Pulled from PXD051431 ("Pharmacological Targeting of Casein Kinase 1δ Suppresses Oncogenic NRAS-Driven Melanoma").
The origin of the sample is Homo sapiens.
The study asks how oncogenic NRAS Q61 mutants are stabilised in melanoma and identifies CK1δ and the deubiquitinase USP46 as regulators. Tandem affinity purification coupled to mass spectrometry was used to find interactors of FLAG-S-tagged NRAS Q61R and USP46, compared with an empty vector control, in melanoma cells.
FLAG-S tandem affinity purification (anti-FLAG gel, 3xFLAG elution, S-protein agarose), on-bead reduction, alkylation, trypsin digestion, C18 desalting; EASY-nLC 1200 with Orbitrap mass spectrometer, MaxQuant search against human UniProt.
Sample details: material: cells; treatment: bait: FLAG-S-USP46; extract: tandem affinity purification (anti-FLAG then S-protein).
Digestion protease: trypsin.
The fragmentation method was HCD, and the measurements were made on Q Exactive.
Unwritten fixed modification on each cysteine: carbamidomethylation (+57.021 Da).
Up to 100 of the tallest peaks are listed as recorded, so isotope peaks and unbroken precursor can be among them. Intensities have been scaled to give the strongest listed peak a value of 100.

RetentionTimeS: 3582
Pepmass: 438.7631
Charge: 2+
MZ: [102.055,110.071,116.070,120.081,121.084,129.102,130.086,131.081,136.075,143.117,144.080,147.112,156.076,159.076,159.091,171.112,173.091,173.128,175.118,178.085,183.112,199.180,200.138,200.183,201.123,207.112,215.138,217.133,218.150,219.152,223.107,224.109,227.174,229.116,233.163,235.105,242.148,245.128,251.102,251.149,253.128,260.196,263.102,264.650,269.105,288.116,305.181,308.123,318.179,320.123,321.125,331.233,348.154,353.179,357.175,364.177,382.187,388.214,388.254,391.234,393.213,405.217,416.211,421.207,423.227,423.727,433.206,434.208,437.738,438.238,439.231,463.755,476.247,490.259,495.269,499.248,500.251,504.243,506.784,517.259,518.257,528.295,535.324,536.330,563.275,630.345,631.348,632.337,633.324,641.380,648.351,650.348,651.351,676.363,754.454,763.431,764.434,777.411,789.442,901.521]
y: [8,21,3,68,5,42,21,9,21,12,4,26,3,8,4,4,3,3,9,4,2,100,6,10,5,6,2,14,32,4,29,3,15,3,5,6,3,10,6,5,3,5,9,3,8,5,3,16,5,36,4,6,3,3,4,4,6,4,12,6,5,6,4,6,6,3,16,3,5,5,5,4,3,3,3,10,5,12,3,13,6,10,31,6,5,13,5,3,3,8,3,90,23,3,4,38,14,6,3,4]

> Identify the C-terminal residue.
Residue: lysine (K).

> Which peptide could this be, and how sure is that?
IIDFGLAK (confidence 95%)

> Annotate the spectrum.
147.112 y1, 218.150 y2, 331.233 y3, 388.254 y4, 535.324 y5, 650.348 y6, 763.431 y7, 227.174 b2, 129.102 y1-H2O, 130.086 y1-NH3, 200.138 y2-H2O, 201.123 y2-NH3, 632.337 y6-H2O, 633.324 y6-NH3, 199.180 a2, 143.117 int(GL-CO), 171.112 int(GL), 229.116 int(ID), 235.105 int(DF-CO), 242.148 int(GLA), 263.102 int(DF), 318.179 int(FGL), 320.123 int(DFG), 433.206 int(IDFG), 120.081 F immonium, 121.084 F immonium iso1, 200.183 a2 iso1, 219.152 y2 iso1, 321.125 int(DFG) iso1, 434.208 int(IDFG) iso1, 536.330 y5 iso1, 651.351 y6 iso1, 764.434 y7 iso1

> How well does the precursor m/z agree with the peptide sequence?
The calculated m/z comes out at 438.7631, for an error of 0.0 ppm.